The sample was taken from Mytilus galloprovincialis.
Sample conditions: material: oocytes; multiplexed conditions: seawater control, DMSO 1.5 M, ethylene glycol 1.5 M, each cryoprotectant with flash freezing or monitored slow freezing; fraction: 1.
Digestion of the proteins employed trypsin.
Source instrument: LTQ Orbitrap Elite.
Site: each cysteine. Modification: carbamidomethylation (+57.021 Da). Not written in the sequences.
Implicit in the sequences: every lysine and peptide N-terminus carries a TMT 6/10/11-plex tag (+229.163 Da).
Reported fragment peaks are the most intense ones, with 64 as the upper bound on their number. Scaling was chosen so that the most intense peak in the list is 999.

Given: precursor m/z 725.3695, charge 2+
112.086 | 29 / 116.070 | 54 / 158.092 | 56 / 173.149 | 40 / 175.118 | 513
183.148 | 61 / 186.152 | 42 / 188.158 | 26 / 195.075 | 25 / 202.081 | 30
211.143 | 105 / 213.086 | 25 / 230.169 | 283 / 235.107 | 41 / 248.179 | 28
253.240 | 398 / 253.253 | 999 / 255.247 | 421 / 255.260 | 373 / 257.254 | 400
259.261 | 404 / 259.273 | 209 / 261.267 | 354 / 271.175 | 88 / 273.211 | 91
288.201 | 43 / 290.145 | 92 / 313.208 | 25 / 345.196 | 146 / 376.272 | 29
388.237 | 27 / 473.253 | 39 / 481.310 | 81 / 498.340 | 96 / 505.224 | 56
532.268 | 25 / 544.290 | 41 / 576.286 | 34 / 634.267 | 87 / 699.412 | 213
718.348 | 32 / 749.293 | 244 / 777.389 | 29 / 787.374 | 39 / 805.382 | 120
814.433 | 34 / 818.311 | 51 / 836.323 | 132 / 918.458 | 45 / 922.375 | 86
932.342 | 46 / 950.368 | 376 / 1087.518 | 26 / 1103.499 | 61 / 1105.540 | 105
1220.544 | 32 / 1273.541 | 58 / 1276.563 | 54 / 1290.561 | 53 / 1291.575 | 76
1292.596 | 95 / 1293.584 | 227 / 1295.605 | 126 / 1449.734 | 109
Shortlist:
* DAGASSSILEDR, secure
Mass error: -4.5 ppm | Explained intensity: 21% | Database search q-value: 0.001 | Observed mass: 1448.724 Da | Order taken from the database: A2-G3, L9-E10
Ion assignments:
175.118	y1
290.145	y2
532.268	y4
1105.540	y11
345.196	b1
473.253	b3
544.290	b4
718.348	b6
805.382	b7
918.458	b8
158.092	y1-NH3
1087.518	y11-H2O
787.374	b7-H2O
388.237	a2
777.389	a7
1449.734	p
112.086	imm R-NH3
230.169	cleaved tag
Probable second peptide in the scan: DCEDSNPLIR [z=2] - y2 288.201, y4 498.340, b2 505.224, b3 634.267, y6 699.412, b4 749.293, y7 814.433, b5 836.323, b6 950.368